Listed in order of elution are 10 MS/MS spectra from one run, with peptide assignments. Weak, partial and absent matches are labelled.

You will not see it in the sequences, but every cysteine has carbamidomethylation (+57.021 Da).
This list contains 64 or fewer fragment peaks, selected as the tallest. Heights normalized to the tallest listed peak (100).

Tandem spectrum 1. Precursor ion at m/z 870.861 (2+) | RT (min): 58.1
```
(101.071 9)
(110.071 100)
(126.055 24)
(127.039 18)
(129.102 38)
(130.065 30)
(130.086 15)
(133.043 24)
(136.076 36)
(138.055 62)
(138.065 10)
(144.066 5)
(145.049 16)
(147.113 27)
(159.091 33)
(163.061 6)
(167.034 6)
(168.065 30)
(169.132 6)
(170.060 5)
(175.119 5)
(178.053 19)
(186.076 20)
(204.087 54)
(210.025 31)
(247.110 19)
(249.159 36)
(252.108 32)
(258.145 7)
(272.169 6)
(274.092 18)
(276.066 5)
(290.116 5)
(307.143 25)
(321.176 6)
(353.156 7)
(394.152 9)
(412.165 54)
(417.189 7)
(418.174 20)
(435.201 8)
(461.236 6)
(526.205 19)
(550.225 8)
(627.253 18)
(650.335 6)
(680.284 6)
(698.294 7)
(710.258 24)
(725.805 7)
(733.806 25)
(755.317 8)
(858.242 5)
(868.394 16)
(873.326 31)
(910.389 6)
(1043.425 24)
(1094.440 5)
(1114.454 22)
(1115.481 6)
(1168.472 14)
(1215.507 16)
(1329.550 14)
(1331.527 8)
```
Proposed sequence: CIHN[+0.9840]TAGIYCDQCK
Estimated confidence: near certain
Annotated peaks: imm. H = 110.071, y1-H2O = 129.102, imm. Y = 136.076, y6 = 873.326, y1 = 147.113, y2 = 307.143, y5 = 710.258, a1 = 133.043, y8 = 1043.425, y9 = 1114.454, y3-NH3 = 418.174, b4 = 526.205, b5 = 627.253, b8 = 868.394, y10 = 1215.507, y1-NH3 = 130.086, imm. Q = 101.071, y3 = 435.201, y4 = 550.225, b7 = 755.317, y3-H2O = 417.189, b6 = 698.294, b6-H2O = 680.284, y2-NH3 = 290.116

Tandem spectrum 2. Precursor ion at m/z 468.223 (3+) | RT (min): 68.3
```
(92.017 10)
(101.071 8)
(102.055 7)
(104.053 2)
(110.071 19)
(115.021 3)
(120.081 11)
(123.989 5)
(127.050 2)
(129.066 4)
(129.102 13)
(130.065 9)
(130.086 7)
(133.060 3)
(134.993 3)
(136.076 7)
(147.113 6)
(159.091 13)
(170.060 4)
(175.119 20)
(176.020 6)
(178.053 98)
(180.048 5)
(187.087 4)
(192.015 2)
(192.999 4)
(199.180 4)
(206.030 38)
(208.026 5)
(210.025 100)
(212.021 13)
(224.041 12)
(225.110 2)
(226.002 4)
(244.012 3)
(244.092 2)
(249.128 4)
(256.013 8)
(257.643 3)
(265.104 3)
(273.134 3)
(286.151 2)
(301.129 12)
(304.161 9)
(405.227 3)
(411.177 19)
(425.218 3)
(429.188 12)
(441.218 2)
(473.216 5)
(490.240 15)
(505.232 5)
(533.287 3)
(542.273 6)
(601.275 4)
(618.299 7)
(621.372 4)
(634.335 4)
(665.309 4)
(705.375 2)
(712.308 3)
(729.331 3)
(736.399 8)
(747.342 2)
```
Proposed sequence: HYQINQ[+0.9840]QWER
Estimated confidence: likely
Competing matches: HYQIN[+0.9840]QQWER (long shot)
Annotated peaks under the best match: y1 = 175.119, imm. H = 110.071, b3-H2O = 411.177, y3 = 490.240, imm. W = 159.091, b3 = 429.188, b2 = 301.129, y2 = 304.161, imm. Q = 101.071, y4 = 618.299, imm. Y = 136.076, imm. E = 102.055, b4 = 542.273, y3-NH3 = 473.216, y4-NH3 = 601.275, a2 = 273.134, y5-H2O = 729.331, y5 = 747.342, y2-H2O = 286.151

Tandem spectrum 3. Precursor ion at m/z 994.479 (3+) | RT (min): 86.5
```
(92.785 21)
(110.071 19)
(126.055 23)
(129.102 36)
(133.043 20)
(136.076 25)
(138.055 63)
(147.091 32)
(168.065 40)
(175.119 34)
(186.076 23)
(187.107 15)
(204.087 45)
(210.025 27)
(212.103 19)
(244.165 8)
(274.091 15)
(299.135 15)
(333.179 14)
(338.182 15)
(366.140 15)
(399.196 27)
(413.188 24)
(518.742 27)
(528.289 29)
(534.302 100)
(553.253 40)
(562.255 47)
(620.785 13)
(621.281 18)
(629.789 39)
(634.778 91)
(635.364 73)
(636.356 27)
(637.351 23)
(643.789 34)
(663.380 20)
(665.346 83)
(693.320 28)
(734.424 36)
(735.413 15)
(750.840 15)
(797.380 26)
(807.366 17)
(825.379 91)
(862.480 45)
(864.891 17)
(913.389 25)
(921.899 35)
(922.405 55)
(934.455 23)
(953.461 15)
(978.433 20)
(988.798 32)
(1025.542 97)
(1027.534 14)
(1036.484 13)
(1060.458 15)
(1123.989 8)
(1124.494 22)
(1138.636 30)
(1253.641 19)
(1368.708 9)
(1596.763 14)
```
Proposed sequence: RQATAHCPNSYVNNNDIYQVTPVYR picked at isotope +1
Estimated confidence: toss-up
Competing matches: RQATAHCPNSYVNNN[+0.9840]DIYQVTPVYR (long shot); RQATAHCPNSYVN[+0.9840]NNDIYQVTPVYR (long shot)
Annotated peaks under the best match: y4 = 534.302, y8 = 1025.542, b11-H2O++ = 634.778, b7 = 825.379, b6 = 665.346, b16++ 13C = 922.405, b10++ = 562.255, y7 = 862.480, b10-H2O++ = 553.253, y6 = 734.424, b16++ = 921.899, b11++ = 643.789, y1 = 175.119, y9 = 1138.636, b5 = 528.289, b12++ = 693.320, b9++ = 518.742, a7 = 797.380, b16-NH3++ = 913.389, imm. Y = 136.076, b7++ = 413.188, a6 = 637.351, b19++ 13C = 1124.494, imm. C(cam) = 133.043, b17++ = 978.433, int(PN) = 212.103, y10 = 1253.641, imm. H = 110.071, b14++ = 807.366, y2 = 338.182, int(PNS) = 299.135, b6++ = 333.179, b9 = 1036.484, b19++ = 1123.989

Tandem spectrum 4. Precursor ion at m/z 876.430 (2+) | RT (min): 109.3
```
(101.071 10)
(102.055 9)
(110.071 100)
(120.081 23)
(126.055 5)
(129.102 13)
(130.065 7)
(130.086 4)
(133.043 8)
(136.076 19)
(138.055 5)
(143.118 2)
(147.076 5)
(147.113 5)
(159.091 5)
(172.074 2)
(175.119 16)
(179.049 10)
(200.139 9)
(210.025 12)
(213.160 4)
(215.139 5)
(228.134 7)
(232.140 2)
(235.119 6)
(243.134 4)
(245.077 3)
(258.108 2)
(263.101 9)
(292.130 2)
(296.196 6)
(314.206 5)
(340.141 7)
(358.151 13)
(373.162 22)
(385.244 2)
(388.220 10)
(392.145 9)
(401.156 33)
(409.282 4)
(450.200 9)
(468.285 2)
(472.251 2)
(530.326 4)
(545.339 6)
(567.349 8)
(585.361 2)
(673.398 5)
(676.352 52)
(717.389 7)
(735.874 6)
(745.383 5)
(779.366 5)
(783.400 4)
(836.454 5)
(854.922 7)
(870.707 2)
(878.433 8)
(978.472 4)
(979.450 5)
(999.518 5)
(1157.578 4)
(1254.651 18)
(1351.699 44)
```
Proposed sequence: [+43.0058]-GYHPPSAYYAVSQLR
Estimated confidence: near certain
Annotated peaks: imm. H = 110.071, y12++ = 676.352, y12 = 1351.699, b3 = 401.156, a3 = 373.162, imm. Y = 136.076, y11 = 1254.651, y1 = 175.119, imm. Q = 101.071, int(HP) = 235.119, y13-H2O++ = 735.874, y7 = 836.454, y8 = 999.518, y6 = 673.398, y10 = 1157.578

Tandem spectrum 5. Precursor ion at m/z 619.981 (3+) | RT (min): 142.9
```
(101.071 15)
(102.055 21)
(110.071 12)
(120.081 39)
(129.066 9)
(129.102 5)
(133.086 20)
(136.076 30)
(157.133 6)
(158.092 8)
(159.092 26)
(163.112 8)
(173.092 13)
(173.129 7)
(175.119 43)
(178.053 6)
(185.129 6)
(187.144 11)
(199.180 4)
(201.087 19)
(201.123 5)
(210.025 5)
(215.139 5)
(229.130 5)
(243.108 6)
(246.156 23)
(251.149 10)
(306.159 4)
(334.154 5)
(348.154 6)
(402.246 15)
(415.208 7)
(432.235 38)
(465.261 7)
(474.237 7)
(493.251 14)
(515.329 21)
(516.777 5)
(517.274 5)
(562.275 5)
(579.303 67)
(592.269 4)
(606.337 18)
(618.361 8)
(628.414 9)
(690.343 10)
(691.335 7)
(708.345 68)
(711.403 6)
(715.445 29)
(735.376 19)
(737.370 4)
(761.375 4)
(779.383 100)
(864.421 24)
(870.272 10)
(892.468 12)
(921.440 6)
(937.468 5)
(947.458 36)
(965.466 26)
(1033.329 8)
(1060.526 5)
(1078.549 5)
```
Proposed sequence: GANLHLEETLAEFWAR picked at isotope +1
Estimated confidence: very likely
Annotated peaks: y6 = 779.383, y5 = 708.345, y4 = 579.303, y1 = 175.119, imm. F = 120.081, y3 = 432.235, b9-H2O = 947.458, b9 = 965.466, imm. W = 159.092, b8 = 864.421, y2 = 246.156, imm. E = 102.055, int(AE) = 201.087, b7 = 735.376, b6 = 606.337, a2 = 101.071, b5 = 493.251, int(AE-CO) = 173.092, imm. H = 110.071, y7 = 892.468, int(TL-CO) = 187.144, int(LH) = 251.149, b2 = 129.066, y1-NH3 = 158.092, b9-H2O++ = 474.237, y3-NH3 = 415.208, int(LA) = 185.129, int(AEF) = 348.154, b3 = 243.108, int(LA-CO) = 157.133, y2-NH3 = 229.130, int(TL) = 215.139, b10 = 1078.549, y4-NH3 = 562.275, a9 = 937.468, int(FW) = 334.154, y6-H2O = 761.375, int(FW-CO) = 306.159

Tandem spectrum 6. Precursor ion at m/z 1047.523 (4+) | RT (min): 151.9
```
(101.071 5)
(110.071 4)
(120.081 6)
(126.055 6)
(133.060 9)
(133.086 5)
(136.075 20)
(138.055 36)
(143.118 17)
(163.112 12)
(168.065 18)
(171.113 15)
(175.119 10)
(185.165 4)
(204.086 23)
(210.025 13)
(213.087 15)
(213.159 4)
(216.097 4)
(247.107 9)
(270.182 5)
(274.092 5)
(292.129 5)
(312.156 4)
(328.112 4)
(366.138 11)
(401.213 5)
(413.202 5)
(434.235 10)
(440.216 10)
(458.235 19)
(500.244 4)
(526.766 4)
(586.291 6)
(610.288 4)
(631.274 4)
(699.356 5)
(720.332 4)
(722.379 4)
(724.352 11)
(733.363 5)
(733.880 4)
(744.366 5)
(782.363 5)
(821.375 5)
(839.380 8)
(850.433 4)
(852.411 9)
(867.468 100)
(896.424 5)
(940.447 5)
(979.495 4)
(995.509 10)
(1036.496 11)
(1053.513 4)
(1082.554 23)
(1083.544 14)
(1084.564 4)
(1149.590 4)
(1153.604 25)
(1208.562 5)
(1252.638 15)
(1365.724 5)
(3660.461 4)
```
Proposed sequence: YTLSYTAGPQGSPLSDPDVQITGNNIMLVASQPALQGPER picked at isotope +1
Estimated confidence: long shot
Competing matches: YTLSYTAGPQGSPLSDPDVQITGNN[+0.9840]IMLVASQPALQGPER (long shot); YTLSYTAGPQGSPLSDPDVQITGN[+0.9840]NIMLVASQPALQGPER (long shot); YTLSYTAGPQGSPLSDPDVQ[+0.9840]ITGNNIMLVASQPALQGPER (long shot)
Annotated peaks under the best match: y8 = 867.468, y11 = 1153.604, y10 = 1082.554, imm. Y = 136.075, y4 = 458.235, int(VA-CO) = 143.118, int(VA) = 171.113, int(DP) = 213.087, y8++ = 434.235, y1 = 175.119, y9 = 995.509, b2-H2O = 247.107, b8-H2O = 839.380, y5 = 586.291, b7-H2O = 782.363, imm. Q = 101.071, y3 = 401.213, y13 = 1365.724, int(PLSD) = 413.202, b12-H2O = 1208.562, int(DPD) = 328.112, int(PDV) = 312.156, int(SQ) = 216.097, int(LV) = 213.159, b5-H2O = 610.288, int(LV-CO) = 185.165, y8-NH3 = 850.433

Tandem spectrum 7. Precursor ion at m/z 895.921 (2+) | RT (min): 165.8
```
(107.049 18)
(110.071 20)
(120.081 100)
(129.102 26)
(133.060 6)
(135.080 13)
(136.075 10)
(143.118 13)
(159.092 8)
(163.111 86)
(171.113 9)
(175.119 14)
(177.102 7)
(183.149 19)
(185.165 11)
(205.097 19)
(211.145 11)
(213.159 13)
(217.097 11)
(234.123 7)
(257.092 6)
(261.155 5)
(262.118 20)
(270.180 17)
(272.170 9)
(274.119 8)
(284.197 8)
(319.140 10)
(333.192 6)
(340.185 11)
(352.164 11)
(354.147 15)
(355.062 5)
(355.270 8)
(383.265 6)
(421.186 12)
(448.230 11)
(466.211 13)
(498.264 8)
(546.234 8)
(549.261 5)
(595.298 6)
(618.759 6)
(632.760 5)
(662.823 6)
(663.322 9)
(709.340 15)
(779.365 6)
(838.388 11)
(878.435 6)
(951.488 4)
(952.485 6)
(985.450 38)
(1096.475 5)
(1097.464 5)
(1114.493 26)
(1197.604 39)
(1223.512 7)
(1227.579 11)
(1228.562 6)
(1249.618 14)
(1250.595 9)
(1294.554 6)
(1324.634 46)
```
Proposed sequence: FGFNPLEFENFSWR picked at isotope +1
Estimated confidence: very likely
Annotated peaks: imm. F = 120.081, y10 = 1324.634, y7 = 985.450, y8 = 1114.493, b2 = 205.097, y5 = 709.340, y1 = 175.119, b4 = 466.211, int(FSW) = 421.186, int(PLE) = 340.185, y9 = 1227.579, b3 = 352.164, y6 = 838.388, y3 = 448.230, int(GFN) = 319.140, y10++ 13C = 663.322, imm. W = 159.092, b5-NH3 = 546.234, a2 = 177.102, y10++ = 662.823, y4 = 595.298, y8-H2O = 1096.475, y8-NH3 = 1097.464

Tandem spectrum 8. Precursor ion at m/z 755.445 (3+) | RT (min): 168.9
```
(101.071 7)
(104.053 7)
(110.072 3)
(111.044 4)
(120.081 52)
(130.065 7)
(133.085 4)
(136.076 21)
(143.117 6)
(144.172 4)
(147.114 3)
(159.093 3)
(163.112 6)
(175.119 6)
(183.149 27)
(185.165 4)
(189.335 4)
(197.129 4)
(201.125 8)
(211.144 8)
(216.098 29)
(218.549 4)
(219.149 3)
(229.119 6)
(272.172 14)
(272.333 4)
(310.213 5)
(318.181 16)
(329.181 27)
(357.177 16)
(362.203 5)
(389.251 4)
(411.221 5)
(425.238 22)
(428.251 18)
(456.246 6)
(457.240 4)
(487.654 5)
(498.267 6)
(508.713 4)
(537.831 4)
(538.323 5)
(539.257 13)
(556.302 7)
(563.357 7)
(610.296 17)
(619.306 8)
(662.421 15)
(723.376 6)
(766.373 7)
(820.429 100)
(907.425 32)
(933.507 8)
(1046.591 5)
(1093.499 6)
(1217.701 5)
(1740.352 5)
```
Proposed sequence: SQLVQPVGPLVVLLPLAGGYSR picked at isotope +1
Estimated confidence: very likely
Annotated peaks: y8 = 820.429, b2 = 216.098, int(PL-CO) = 183.149, b3 = 329.181, imm. Y = 136.076, b4 = 428.251, y6 = 610.296, y5 = 539.257, int(PL) = 211.144, y9 = 933.507, int(PVGPLV) = 563.357, imm. Q = 101.071, b5 = 556.302, y1 = 175.119, y7 = 723.376, b4-NH3 = 411.221, int(PLV) = 310.213, y10 = 1046.591, int(PV) = 197.129

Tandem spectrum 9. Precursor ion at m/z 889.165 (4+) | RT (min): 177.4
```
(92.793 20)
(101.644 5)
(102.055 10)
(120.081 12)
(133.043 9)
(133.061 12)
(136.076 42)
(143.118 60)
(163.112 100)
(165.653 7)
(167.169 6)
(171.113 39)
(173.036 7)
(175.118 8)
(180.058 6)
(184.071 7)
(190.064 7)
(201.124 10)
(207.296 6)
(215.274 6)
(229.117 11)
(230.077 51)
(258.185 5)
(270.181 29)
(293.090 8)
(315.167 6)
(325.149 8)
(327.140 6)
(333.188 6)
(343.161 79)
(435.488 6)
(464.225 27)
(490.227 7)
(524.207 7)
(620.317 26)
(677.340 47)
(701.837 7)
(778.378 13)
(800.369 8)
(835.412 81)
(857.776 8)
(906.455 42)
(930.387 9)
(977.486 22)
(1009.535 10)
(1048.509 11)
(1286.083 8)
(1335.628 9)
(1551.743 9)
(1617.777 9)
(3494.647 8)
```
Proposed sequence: NDLFLSEVFHQAMVDVNEEGTEAAAGTGGVMTGR picked at isotope +1
Estimated confidence: likely
Competing matches: NDLFLSEVFHQ[+0.9840]AMVDVNEEGTEAAAGTGGVMTGR (long shot)
Annotated peaks under the best match: y9 = 835.412, b3 = 343.161, b2 = 230.077, y7 = 677.340, y10 = 906.455, y4 = 464.225, y6 = 620.317, y11 = 977.486, y8 = 778.378, imm. F = 120.081, int(DL) = 229.117, y12 = 1048.509, imm. E = 102.055, int(LS) = 201.124, y15 = 1335.628, y1 = 175.118, b3-H2O = 325.149, b4 = 490.227, a3 = 315.167, y3 = 333.188

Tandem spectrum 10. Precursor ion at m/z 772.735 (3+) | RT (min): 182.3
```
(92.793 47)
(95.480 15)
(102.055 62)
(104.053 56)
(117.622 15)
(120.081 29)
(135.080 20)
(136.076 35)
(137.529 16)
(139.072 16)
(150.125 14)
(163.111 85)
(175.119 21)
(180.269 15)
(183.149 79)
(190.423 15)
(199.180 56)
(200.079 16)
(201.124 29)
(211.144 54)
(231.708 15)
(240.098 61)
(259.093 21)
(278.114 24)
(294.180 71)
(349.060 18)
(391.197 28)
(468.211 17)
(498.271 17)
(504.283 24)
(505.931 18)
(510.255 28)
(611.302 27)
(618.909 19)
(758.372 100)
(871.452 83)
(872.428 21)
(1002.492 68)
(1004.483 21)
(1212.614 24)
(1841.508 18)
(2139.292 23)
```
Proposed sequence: LIYNIVEEEPLMLFTTDFK picked at isotope +1
Estimated confidence: very likely
Annotated peaks: y6 = 758.372, y7 = 871.452, int(PL-CO) = 183.149, y2 = 294.180, y8 = 1002.492, imm. E = 102.055, imm. M = 104.053, a2 = 199.180, int(PL) = 211.144, imm. Y = 136.076, imm. F = 120.081, y3-H2O = 391.197, y4 = 510.255, y5 = 611.302, int(YN) = 278.114, b4 = 504.283, int(EE) = 259.093

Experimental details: The analysed material came from Homo sapiens. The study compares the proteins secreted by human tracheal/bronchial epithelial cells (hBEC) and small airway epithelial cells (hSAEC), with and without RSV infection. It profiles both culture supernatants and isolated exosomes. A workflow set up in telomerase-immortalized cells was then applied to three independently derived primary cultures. The proteins had been digested by trypsin. Fragmentation: HCD.